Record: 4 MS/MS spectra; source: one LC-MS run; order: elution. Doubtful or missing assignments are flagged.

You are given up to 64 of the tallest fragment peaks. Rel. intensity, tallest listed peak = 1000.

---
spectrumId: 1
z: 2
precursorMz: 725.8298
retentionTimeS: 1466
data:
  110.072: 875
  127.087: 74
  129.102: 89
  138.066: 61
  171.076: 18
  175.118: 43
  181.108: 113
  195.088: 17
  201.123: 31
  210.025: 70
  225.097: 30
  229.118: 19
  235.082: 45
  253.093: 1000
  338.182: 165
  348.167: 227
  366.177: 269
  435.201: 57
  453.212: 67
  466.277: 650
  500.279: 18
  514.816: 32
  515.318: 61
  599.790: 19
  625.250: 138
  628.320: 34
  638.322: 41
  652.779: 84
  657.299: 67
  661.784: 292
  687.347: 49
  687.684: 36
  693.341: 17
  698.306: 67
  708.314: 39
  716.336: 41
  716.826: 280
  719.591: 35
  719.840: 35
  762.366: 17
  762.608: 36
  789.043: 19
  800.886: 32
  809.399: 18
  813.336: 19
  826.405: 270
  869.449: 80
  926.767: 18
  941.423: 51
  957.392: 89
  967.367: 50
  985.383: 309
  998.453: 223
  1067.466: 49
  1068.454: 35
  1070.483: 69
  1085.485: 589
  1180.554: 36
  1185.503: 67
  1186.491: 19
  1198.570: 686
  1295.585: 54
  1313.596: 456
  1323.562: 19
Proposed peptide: HDISGDTSGDYRK (confidence 99%)
Modified residues: none | Intensity explained: 80% | Cleavages seen: 9 of 12 | From protein: Annexin A11 (ANXA11, P50995) | Order not fixed by the main ion series: T7-S8, G9-D10, Y11-R12
Peaks accounted for: b2+ (253.093) | imm H (110.072) | y11+ (1198.570) | y3+ (466.277) | y10+ (1085.485) | y12+ (1313.596) | b10+ (985.383) | precursor-H2O++ (716.826) | y7+ (826.405) | b3+ (366.177) | b3-H2O+ (348.167) | y9+ (998.453) | a3+ (338.182) | y1-H2O+ (129.102) | a10+ (957.392) | b12++ (652.779) | b4+ (453.212) | y12++ (657.299) | b4-H2O+ (435.201) | y12-H2O+ (1295.585) | y8+ (941.423) | b10-H2O+ (967.367) | y10-H2O+ (1067.466) | b2-H2O+ (235.082) | y5+ (638.322) | y11-H2O+ (1180.554) | y10-NH3+ (1068.454) | IS internal (201.123) | a2+ (225.097) | y11++ (599.790) | DI internal (229.118) | b8+ (813.336)

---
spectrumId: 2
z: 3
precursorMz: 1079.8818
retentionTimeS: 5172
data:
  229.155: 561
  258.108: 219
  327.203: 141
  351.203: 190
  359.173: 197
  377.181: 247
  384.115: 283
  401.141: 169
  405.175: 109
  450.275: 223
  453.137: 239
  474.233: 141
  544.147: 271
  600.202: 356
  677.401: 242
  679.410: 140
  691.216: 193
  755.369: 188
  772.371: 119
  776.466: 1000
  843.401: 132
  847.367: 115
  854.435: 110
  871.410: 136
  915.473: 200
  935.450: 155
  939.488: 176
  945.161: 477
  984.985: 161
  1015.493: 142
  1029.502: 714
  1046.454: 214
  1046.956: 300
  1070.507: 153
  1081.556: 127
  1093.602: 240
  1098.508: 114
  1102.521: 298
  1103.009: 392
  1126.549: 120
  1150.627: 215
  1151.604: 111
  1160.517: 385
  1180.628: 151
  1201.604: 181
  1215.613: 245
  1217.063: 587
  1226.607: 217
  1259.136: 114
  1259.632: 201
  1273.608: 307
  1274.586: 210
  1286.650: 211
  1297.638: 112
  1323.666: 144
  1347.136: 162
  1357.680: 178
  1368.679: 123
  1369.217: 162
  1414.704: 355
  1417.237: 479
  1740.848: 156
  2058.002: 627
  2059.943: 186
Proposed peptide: EAGFPPGVVNIVPGYGPTAGAAISSHMDIDKVA (confidence 90%)
Modified residues: none | Intensity explained: 36% | Cleavages seen: 15 of 32 | From protein: Aldehyde dehydrogenase 1A1 (ALDH1A1, P00352) | Order not fixed by the main ion series: E1-G3, P6-V8, N10-I11, P13-Y15, G16-A19, S25-D28, I29-A33
Peaks accounted for: y21++ (1029.502) | y21+ (2058.002) | y29++ (1417.237) | y14+ (1414.704) | y10+ (1102.521) | a4+ (377.181) | y11+ (1215.613) | PPGVV internal (450.275) | b3+ (258.108) | y12+ (1286.650) | PPGV internal (351.203) | b8+ (755.369) | y13+ (1357.680) | b28++ (1347.136) | y18+ (1740.848) | y22-NH3++ (1070.507) | b12+ (1180.628) | y9+ (1015.493) | VNI internal (327.203) | b11+ (1081.556) | y28++ (1368.679) | b9+ (854.435) | b4+ (405.175)

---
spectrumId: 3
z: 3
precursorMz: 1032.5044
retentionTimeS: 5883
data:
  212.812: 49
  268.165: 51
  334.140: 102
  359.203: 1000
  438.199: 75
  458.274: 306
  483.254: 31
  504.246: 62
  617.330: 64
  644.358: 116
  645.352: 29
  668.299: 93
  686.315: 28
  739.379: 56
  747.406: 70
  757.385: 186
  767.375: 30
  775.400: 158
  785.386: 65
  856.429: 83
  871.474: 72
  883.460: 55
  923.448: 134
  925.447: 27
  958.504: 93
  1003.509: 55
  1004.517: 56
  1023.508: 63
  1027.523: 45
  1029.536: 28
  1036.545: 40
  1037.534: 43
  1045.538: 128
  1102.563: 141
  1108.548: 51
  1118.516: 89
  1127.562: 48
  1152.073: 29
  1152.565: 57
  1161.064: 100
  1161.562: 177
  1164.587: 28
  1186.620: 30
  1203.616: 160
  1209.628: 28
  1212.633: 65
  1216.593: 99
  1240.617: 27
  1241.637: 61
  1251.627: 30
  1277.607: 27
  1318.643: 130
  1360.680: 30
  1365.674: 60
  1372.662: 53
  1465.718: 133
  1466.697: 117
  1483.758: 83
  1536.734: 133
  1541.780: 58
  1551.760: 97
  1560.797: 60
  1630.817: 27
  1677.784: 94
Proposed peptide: FGEIGLGTPPQN[Deamidated]FTVAFDTGSSNLWVPSR (confidence 60%); or FGEIGLGTPPQ[Deamidated]NFTVAFDTGSSNLWVPSR (confidence 35%)
The peaks do not settle the modification site.
From protein: Napsin-A (NAPSA, O96009)
Peaks accounted for (first sequence): y3+ (359.203) | y4+ (458.274) | b8-H2O+ (757.385) | y21++ 13C (1161.562) | y11+ (1203.616) | b8+ (775.400) | y10+ (1102.563) | y14+ (1536.734) | y13+ (1465.718) | y12+ (1318.643) | y9+ (1045.538) | y5+ (644.358) | b3+ (334.140) | y21++ (1161.064) | y8+ (958.504) | PPQN[Deamidated] internal (438.199) | y7+ (871.474) | a8+ (747.406) | b6+ (617.330) | b5+ (504.246) | b15-H2O+ (1541.780) | y21-NH3++ (1152.565) | y9-H2O+ (1027.523) | y21-H2O++ (1152.073) | PPQN[Deamidated]FT internal (686.315) | b16+ (1630.817)

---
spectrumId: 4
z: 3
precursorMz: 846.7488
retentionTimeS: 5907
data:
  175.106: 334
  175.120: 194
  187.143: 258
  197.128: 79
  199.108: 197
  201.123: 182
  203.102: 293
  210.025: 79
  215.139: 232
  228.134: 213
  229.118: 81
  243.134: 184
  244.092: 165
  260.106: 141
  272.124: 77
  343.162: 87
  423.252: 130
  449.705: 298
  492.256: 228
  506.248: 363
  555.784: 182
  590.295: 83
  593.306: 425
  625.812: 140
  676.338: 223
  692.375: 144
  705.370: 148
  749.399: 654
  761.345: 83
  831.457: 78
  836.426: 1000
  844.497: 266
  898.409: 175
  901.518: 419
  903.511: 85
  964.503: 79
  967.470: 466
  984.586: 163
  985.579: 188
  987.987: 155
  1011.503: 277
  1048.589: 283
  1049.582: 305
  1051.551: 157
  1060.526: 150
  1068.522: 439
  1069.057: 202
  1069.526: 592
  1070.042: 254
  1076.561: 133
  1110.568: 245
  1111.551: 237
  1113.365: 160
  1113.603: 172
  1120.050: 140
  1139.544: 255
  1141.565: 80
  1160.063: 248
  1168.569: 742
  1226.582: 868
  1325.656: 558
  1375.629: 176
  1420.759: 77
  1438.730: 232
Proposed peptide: TTPTYGDLNHLVSATM[Oxidation]SGVTTSLR (confidence 90%)
Modified residues: oxidation on M16 | Intensity explained: 44% | Cleavages seen: 11 of 23 | From protein: Tubulin beta-6 chain (TUBB6, Q9BUF5) | Order not fixed by the main ion series: G6-H10, M16-L23
Peaks accounted for: y16-H2O++ (836.426) | y12+ (1226.582) | y22++ (1168.569) | y20++ (1069.526) | y13+ (1325.656) | y9+ (967.470) | y10+ (1068.522) | a2+ (175.106) | b2+ (203.102) | y11+ (1139.544) | y22-NH3++ (1160.063) | y21-NH3++ (1111.551) | y14+ (1438.730) | y1+ (175.120) | y19++ (987.987) | y20-H2O++ (1060.526) | y21++ (1120.050) | DL internal (229.118) | y14-H2O+ (1420.759)

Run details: The sample originates from Homo sapiens. Sample details: material: lung tissue; clinical group: lung adenocarcinoma tumor; method: nanoLC-MS/MS, Q Exactive Plus, data-dependent, label-free. Precursors were fragmented using HCD.